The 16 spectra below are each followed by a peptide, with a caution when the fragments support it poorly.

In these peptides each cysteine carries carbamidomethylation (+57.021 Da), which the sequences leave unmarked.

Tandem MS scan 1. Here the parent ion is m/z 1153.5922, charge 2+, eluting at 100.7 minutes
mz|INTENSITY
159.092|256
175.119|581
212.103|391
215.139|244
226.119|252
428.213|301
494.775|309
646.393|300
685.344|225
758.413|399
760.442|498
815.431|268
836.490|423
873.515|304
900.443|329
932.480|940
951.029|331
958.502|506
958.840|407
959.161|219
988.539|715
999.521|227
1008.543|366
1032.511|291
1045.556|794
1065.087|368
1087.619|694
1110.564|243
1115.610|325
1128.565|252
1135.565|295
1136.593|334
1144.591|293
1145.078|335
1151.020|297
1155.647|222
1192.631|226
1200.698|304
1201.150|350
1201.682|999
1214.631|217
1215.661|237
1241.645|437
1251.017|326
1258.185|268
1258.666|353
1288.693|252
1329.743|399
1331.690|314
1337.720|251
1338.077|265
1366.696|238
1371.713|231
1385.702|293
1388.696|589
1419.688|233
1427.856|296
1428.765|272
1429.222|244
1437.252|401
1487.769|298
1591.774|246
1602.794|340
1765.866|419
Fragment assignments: 685.34 (y5), 900.44 (y7 +SQ), 1128.57 (y9 +EV), 1241.65 (y10 +L), 1388.70 (y11 +F), 1487.77 (y12 +V), 1602.79 (y13 +D), 1765.87 (y14 +Y), 1032.51 (y17^2+ +NAL), 428.21 (b4), 215.14 (a2), 1144.59 (parent-H2O^2+), 1145.08 (parent-NH3^2+), 159.09 (immonium W)
Best candidate: ELNALYDVFLEVSQHWQSK
Estimated probability: 90%
Other candidates: none
Calculated mass: 2305.1379 Da
Matched intensity: 20%
Bonds covered: 10 of 18
Species: Homo sapiens

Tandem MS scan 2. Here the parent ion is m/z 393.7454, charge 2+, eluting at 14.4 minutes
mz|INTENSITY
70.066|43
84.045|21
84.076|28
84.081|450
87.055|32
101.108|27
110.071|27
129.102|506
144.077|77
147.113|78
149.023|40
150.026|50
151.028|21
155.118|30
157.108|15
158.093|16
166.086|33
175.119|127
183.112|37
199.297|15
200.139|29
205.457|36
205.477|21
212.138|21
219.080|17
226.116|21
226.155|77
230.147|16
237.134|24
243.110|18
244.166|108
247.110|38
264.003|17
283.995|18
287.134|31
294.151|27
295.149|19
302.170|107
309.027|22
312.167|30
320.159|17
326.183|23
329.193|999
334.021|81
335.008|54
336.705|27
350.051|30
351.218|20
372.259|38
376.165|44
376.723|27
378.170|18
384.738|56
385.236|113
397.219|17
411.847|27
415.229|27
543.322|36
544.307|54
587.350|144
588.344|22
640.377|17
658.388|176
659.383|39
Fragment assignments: 147.11 (y1 +K), 244.17 (y2 +P), 372.26 (y3 +K), 587.35 (y6 +GGT), 658.39 (y7 +A), 200.14 (b2 +KA), 415.23 (b5 +GGT), 543.32 (b6 +K), 640.38 (b7 +P), 129.10 (y1-H2O), 226.16 (y2-H2O), 183.11 (b2-NH3), 397.22 (b5-H2O), 101.11 (a1), 384.74 (parent-H2O^2+), 287.13 (internal AGGT), 70.07 (immonium P), 84.08 (immonium K-NH3)
Best candidate: KAGGTKPK
Estimated probability: 98%
Other candidates: none
Calculated mass: 785.4759 Da
Matched intensity: 42%
Bonds covered: 5 of 7
Species: Homo sapiens

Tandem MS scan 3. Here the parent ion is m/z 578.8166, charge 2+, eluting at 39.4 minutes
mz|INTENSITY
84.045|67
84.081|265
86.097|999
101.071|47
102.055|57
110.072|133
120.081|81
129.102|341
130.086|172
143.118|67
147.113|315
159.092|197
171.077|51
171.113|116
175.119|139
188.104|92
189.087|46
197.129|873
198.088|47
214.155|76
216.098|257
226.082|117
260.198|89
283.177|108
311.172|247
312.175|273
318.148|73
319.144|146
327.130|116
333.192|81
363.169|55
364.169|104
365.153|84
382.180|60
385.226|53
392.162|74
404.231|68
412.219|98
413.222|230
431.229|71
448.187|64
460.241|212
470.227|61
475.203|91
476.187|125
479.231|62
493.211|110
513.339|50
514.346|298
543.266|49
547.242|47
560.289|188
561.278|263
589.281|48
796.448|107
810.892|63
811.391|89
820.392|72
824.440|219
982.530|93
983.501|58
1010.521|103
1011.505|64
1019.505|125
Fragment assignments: 147.11 (y1 +K), 333.19 (y2 +W), 404.23 (y3 +A), 824.44 (b8), 1010.52 (b9 +W), 129.10 (y1-H2O), 130.09 (y1-NH3), 796.45 (a8), 982.53 (a9), 84.05 (immonium Q-NH3), 84.08 (immonium K-NH3), 101.07 (immonium Q), 159.09 (immonium W)
Best candidate: VNRPQASAWK
Estimated probability: 90%
Other candidates: none
Calculated mass: 1155.6149 Da
Matched intensity: 22%
Bonds covered: 3 of 9
Species: Homo sapiens

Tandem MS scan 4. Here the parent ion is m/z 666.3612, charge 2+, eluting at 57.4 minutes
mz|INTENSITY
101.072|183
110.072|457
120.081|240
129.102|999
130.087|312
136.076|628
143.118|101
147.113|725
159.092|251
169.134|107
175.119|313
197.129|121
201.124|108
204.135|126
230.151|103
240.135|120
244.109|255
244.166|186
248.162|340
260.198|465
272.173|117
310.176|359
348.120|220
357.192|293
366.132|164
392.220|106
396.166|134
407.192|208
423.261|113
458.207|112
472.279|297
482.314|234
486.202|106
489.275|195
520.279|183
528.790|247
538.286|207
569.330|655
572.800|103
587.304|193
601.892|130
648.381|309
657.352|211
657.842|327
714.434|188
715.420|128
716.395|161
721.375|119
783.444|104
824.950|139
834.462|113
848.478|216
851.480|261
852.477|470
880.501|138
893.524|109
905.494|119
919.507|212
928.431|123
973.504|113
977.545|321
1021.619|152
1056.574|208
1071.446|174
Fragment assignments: 147.11 (y1 +K), 248.16 (y2 +T), 848.48 (y8), 919.51 (y9 +A), 1056.57 (y10 +H), 528.79 (y10^2+), 129.10 (y1-H2O), 130.09 (y1-NH3), 230.15 (y2-H2O), 520.28 (y10-NH3^2+), 396.17 (b3-NH3), 101.07 (a1), 657.35 (parent-H2O^2+), 657.84 (parent-NH3^2+), 110.07 (immonium H), 120.08 (immonium F)
Best candidate: QFHASVIDSVTK
Estimated probability: 90%
Other candidates: none
Calculated mass: 1330.6881 Da
Matched intensity: 34%
Bonds covered: 5 of 11
Species: Homo sapiens

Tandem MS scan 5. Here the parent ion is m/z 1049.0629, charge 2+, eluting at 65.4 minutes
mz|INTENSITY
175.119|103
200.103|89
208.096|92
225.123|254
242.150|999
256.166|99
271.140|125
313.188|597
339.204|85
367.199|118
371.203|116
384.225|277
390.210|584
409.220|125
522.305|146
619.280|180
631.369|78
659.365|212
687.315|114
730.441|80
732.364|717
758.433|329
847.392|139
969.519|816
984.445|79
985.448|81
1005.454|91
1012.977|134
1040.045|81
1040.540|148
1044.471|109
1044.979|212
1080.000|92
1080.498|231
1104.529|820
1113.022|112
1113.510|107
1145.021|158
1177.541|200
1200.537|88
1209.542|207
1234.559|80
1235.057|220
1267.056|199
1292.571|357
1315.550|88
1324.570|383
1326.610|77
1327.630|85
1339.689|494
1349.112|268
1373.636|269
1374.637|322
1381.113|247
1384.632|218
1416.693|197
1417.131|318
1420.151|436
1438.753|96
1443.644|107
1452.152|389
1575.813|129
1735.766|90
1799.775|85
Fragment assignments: 371.20 (y3 +HSK), 1339.69 (y12), 1438.75 (y13 +V), 1575.81 (y14 +H), 409.22 (b4), 522.31 (b5 +L), 659.37 (b6 +H), 758.43 (b7 +V), 631.37 (a6), 730.44 (a7), 1040.54 (parent-NH3^2+)
Best candidate: ASLHLHVPSVQSDELLHSK
Estimated probability: 90%
Other candidates: none
Calculated mass: 2096.1015 Da
Matched intensity: 13%
Bonds covered: 5 of 18
Species: Homo sapiens

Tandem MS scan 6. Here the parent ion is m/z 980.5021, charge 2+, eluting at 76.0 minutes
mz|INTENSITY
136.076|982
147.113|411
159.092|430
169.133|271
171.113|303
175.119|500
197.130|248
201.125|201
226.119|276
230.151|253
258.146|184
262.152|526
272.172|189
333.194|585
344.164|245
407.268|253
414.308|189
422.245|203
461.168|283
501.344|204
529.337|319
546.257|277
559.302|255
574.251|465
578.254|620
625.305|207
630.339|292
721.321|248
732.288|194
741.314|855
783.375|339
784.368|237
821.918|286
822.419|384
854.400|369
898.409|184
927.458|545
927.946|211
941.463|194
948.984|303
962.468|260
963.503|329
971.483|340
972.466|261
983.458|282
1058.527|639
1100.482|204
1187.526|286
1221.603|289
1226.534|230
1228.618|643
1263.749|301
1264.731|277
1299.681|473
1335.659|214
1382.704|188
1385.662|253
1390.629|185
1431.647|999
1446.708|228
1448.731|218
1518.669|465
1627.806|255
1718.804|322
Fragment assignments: 147.11 (y1 +K), 333.19 (y2 +W), 625.31 (y4 +YE), 783.38 (y6 +SA), 898.41 (y7 +D), 1100.48 (y9 +TT), 1187.53 (y10 +S), 1431.65 (y12 +PF), 1518.67 (y13 +S), 1718.80 (y15 +SL), 529.34 (b5), 1335.66 (b13), 1627.81 (b15 +YE), 501.34 (a5), 971.48 (parent-H2O^2+), 136.08 (immonium Y), 159.09 (immonium W)
Best candidate: KISLSPFSTTDSAYEWK
Estimated probability: 90%
Other candidates: none
Calculated mass: 1958.9626 Da
Matched intensity: 31%
Bonds covered: 10 of 16
Species: Homo sapiens

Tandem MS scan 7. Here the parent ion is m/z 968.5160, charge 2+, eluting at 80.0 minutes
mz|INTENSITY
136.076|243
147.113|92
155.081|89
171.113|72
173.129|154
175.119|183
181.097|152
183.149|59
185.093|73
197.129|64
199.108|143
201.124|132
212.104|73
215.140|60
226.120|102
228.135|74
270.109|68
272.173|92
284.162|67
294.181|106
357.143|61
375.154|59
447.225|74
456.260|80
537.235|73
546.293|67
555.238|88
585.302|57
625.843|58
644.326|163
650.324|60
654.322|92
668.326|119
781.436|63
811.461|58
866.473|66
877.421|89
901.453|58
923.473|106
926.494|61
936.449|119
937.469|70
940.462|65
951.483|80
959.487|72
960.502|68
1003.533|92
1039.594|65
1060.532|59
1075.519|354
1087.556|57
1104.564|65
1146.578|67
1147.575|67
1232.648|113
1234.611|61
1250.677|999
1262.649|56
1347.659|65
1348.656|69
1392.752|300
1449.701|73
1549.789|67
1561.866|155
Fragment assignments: 147.11 (y1 +K), 456.26 (y4 +AHT), 585.30 (y5 +E), 811.46 (y7 +LL), 926.49 (y8 +D), 1039.59 (y9 +L), 1250.68 (y11 +PN), 625.84 (y11^2+), 1561.87 (y14 +PTI), 781.44 (y14^2+), 375.15 (b4), 270.11 (b3-H2O), 357.14 (b4-H2O), 555.24 (b6-H2O), 668.33 (b7-H2O)
Best candidate: ESASPTIPNLDLLEAHTK
Estimated probability: 90%
Other candidates: none
Calculated mass: 1934.9949 Da
Matched intensity: 30%
Bonds covered: 8 of 17
Species: Homo sapiens

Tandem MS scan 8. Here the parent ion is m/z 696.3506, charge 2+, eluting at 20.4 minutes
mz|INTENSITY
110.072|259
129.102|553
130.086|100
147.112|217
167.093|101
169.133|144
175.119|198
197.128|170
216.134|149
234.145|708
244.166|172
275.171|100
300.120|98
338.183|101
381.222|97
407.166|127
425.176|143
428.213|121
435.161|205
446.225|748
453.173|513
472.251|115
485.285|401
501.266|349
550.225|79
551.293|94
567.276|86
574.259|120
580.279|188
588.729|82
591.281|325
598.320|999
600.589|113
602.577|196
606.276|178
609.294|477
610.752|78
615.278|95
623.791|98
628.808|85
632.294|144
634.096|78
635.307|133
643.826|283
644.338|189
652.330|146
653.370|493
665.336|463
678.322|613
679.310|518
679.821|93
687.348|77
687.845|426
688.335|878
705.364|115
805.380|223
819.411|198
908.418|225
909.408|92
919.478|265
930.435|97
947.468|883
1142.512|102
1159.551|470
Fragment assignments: 147.11 (y1 +K), 234.15 (y2 +S), 129.10 (y1-H2O), 130.09 (y1-NH3), 216.13 (y2-H2O), 623.79 (y11-NH3^2+), 687.35 (parent-H2O^2+), 687.85 (parent-NH3^2+), 110.07 (immonium H)
Best candidate: KLLNNHHDDASK
Estimated probability: 55%
Other candidates: GKGQETSMSPGRR as its M+1 isotope, 5%

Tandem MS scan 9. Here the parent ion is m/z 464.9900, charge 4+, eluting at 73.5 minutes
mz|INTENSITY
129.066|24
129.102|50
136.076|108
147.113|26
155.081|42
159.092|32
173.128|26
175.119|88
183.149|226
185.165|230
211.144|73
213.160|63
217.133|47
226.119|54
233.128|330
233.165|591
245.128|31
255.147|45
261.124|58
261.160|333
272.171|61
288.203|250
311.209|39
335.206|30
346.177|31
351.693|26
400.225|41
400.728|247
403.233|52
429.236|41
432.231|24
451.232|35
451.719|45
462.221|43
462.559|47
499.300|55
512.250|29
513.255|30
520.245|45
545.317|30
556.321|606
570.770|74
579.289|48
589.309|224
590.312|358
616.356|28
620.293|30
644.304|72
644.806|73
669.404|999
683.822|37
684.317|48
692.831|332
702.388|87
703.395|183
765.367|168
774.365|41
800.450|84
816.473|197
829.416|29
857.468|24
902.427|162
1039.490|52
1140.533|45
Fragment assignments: 175.12 (y1 +R), 451.23 (y3 +FE), 226.12 (y3^2+), 579.29 (y4 +Q), 765.37 (y5 +W), 902.43 (y6 +H), 451.72 (y6^2+), 1039.49 (y7 +H), 520.25 (y7^2+), 1140.53 (y8 +T), 570.77 (y8^2+), 644.30 (y9^2+ +F), 692.83 (y10^2+ +P), 462.22 (y10^3+), 774.37 (y11^2+ +Y), 213.16 (b2 +VL), 683.82 (y10-H2O^2+), 684.32 (y10-NH3^2+), 185.17 (a2), 346.18 (internal PFT), 620.29 (internal PFTHH), 136.08 (immonium Y), 159.09 (immonium W), 462.56 (y10^3+ iso1), 644.81 (y9^2+ iso1)
Best candidate: VLPYPFTHHWQFER
Estimated probability: 99%
Other candidates: none
Calculated mass: 1855.9158 Da
Matched intensity: 26%
Bonds covered: 11 of 13
Species: Homo sapiens

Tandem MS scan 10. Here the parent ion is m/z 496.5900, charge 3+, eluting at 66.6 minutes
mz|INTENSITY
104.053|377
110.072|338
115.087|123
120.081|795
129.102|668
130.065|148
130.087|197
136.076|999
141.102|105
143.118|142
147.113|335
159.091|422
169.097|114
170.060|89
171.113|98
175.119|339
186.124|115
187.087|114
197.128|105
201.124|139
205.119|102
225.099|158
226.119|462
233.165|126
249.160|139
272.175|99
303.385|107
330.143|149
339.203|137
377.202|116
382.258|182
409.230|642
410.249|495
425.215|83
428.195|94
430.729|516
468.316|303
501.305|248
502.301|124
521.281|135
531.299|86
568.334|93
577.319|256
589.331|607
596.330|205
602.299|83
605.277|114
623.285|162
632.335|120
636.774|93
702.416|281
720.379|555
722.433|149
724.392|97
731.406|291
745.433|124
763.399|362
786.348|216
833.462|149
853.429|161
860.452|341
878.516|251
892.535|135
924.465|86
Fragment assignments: 147.11 (y1 +K), 502.30 (y4 +NQI), 589.33 (y5 +S), 702.42 (y6 +L), 623.29 (b5), 786.35 (b6 +Y), 129.10 (y1-H2O), 130.09 (y1-NH3), 605.28 (b5-H2O), 330.14 (internal SNQ), 104.05 (immonium M), 120.08 (immonium F), 136.08 (immonium Y)
Best candidate: KEMFSYLSNQIK
Estimated probability: 90%
Other candidates: none
Calculated mass: 1486.7490 Da
Matched intensity: 33%
Bonds covered: 5 of 11
Species: Homo sapiens

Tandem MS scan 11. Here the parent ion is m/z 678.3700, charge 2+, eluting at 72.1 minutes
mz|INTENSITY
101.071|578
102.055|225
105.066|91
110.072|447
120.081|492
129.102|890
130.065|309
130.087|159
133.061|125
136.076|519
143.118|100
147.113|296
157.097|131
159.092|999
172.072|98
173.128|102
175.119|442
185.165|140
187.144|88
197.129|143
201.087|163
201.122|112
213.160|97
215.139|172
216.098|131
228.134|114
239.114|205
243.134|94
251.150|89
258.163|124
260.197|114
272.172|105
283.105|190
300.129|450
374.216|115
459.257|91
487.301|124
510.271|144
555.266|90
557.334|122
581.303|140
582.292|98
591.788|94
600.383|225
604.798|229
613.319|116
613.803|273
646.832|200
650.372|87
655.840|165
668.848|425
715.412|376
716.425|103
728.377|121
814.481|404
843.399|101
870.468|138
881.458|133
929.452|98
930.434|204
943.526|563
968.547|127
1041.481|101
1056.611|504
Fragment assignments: 175.12 (y1 +R), 374.22 (y3 +QA), 487.30 (y4 +I), 600.38 (y5 +I), 715.41 (y6 +D), 814.48 (y7 +V), 943.53 (y8 +E), 1056.61 (y9 +L), 172.07 (b2 +NG), 300.13 (b3 +Q), 283.11 (b3-NH3), 101.07 (immonium Q), 102.06 (immonium E)
Best candidate: NGQLEVDIIQAR
Estimated probability: 99%
Other candidates: none
Calculated mass: 1354.7205 Da
Matched intensity: 30%
Bonds covered: 9 of 11
Species: Homo sapiens

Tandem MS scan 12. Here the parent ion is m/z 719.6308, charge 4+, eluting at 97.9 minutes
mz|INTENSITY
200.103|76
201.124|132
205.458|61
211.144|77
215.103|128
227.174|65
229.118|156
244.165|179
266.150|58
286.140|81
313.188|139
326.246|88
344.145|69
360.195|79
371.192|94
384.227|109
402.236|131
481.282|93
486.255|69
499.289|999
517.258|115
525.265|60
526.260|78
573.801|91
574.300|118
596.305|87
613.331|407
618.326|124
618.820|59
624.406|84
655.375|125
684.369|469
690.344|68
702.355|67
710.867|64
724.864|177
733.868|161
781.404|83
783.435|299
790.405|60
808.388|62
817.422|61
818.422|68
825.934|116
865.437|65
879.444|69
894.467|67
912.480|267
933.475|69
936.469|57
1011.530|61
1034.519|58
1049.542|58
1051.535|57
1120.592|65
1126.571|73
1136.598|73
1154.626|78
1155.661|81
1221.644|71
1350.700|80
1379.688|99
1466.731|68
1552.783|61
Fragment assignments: 402.24 (y4), 499.29 (y5 +P), 613.33 (y6 +N), 684.37 (y7 +A), 783.44 (y8 +V), 912.48 (y9 +E), 1011.53 (y10 +V), 1126.57 (y11 +D), 313.19 (b3 +LAQ), 384.23 (b4 +A), 1379.69 (b13), 690.34 (b13^2+), 1466.73 (b14 +S), 733.87 (b14^2+), 790.41 (b15^2+ +L), 825.93 (b16^2+ +A), 481.28 (y5-H2O), 596.31 (y6-NH3), 894.47 (y9-H2O), 724.86 (b14-H2O^2+), 781.40 (b15-H2O^2+), 817.42 (b16-NH3^2+), 200.10 (internal AQ), 201.12 (internal SL), 215.10 (internal VD), 229.12 (internal VE), 266.15 (internal PPA), 286.14 (internal AVD), 344.15 (internal DVE)
Best candidate: LAQAMETALAHLESLAVDVEVANPPASK
Estimated probability: 99%
Other candidates: none
Calculated mass: 2874.4797 Da
Matched intensity: 63%
Bonds covered: 14 of 27

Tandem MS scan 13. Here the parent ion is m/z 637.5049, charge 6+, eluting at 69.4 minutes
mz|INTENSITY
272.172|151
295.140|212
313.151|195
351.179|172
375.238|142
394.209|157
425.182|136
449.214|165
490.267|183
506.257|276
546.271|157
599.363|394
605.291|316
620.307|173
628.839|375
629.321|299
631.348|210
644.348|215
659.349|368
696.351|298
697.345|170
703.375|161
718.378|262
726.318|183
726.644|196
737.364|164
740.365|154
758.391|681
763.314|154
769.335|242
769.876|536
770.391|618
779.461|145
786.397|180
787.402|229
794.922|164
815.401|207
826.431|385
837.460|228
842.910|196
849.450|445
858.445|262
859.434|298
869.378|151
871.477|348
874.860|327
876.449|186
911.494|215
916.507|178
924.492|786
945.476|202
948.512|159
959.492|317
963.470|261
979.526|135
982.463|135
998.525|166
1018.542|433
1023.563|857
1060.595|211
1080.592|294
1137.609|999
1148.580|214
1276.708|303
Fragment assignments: 979.53 (y9), 490.27 (y9^2+), 1080.59 (y10 +T), 1276.71 (y12 +PV), 794.92 (y15^2+ +PSQ), 449.21 (b3 +RYE), 546.27 (b4 +P), 659.35 (b5 +I), 787.40 (b6 +Q), 394.21 (b6^2+), 858.45 (b7 +A), 959.49 (b8 +T), 871.48 (b16^2+), 786.40 (y15-NH3^2+), 770.39 (b6-NH3), 295.14 (internal PSQ-H2O), 313.15 (internal PSQ)
Best candidate: RYEPIQATPPPPPLPSQYAQPSQPVTSASLHIHSK
Estimated probability: 90%
Other candidates: none
Calculated mass: 3818.9744 Da
Matched intensity: 24%
Bonds covered: 11 of 34
Species: Homo sapiens

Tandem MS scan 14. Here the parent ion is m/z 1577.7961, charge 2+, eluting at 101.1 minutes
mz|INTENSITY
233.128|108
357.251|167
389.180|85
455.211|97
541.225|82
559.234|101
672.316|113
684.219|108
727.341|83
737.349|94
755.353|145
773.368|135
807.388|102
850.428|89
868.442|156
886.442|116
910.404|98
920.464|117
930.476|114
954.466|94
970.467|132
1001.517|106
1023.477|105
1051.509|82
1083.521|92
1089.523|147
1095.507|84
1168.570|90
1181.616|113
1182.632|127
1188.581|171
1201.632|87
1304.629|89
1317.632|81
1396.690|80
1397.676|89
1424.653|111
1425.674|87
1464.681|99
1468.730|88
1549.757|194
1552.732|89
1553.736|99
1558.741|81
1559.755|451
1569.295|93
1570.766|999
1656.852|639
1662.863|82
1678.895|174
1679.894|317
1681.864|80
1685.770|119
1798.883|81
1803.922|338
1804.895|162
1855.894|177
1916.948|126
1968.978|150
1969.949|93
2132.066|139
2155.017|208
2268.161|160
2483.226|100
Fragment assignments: 807.39 (y7), 920.46 (y8 +L), 1051.51 (y9 +M), 1188.58 (y10 +H), 1570.77 (y14), 1685.77 (y15 +D), 1798.88 (y16 +L), 1855.89 (y17 +G), 1968.98 (y18 +L), 2155.02 (y20 +GE), 2268.16 (y21 +I), 559.23 (b6), 672.32 (b7 +I), 773.37 (b8 +T), 886.44 (b9 +I), 1552.73 (y14-H2O), 1553.74 (y14-NH3), 541.23 (b6-H2O), 755.35 (b8-H2O), 868.44 (b9-H2O), 1662.86 (b17-H2O)
Best candidate: SVEDAGITIIGELGLDPGLDHMLAMETIDK as its M+1 isotope
Estimated probability: 90%
Other candidates: none
Calculated mass: 3152.5621 Da
Matched intensity: 37%
Bonds covered: 14 of 29

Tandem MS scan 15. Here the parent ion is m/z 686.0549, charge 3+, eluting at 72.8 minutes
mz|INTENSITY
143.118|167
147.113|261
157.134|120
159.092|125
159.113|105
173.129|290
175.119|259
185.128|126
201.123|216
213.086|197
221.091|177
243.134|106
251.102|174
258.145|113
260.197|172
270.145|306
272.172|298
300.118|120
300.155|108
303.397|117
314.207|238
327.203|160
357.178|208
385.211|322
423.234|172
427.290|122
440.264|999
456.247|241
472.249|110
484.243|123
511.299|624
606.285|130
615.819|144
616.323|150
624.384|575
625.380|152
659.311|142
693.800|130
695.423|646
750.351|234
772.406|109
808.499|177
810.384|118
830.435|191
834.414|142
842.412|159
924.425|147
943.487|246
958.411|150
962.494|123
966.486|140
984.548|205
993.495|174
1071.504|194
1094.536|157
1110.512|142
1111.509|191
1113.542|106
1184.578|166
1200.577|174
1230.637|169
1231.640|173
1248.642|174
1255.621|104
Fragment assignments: 175.12 (y1 +R), 440.26 (y4 +PPA), 511.30 (y5 +A), 624.38 (y6 +L), 695.42 (y7 +A), 808.50 (y8 +I), 385.21 (b4), 984.55 (b10), 1248.64 (b12 +YT), 423.23 (y4-NH3), 270.15 (b3-H2O), 1230.64 (b12-H2O), 1231.64 (b12-NH3), 615.82 (b12-H2O^2+), 616.32 (b12-NH3^2+), 327.20 (internal PTK)
Best candidate: SSLPTKPSVSYTIALAPPAR
Estimated probability: 90%
Other candidates: none
Calculated mass: 2055.1364 Da
Matched intensity: 40%
Bonds covered: 8 of 19
Species: Homo sapiens

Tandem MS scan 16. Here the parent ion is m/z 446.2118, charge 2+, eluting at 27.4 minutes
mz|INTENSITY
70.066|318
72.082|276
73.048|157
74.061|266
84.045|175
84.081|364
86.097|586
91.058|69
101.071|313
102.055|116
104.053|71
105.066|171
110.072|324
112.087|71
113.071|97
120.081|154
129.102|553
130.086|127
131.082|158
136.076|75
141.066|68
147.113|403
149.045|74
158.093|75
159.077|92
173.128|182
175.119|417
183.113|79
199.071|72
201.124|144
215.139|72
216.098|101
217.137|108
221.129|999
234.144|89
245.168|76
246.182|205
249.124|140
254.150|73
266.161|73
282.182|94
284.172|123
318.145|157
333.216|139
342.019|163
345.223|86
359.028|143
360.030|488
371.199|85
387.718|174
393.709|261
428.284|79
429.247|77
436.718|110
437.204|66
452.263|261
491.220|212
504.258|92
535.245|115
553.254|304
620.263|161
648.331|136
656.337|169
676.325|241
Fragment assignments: 175.12 (y1 +R), 345.22 (y3 +LG), 676.33 (y6 +SED), 216.10 (b2 +SQ), 158.09 (y1-NH3), 199.07 (b2-NH3), 437.20 (parent-H2O^2+), 84.05 (immonium E-H2O), 86.10 (immonium L/I), 101.07 (immonium Q), 102.06 (immonium E), 112.09 (immonium R-NH3)
Best candidate: SQSEDLGR
Estimated probability: 90%
Other candidates: none
Calculated mass: 890.4094 Da
Matched intensity: 19%
Bonds covered: 3 of 7
Species: Homo sapiens

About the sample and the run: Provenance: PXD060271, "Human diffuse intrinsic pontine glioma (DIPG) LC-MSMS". The sample analysed here came from Homo sapiens. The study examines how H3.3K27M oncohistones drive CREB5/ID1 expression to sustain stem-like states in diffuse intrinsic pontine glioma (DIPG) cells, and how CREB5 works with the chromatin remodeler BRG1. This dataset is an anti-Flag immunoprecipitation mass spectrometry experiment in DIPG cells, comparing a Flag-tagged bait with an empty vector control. The sample: material: cells; extract: anti-Flag immunoprecipitation. The digesting enzyme was trypsin. Fragmentation by HCD; spectra measured on Q Exactive HF.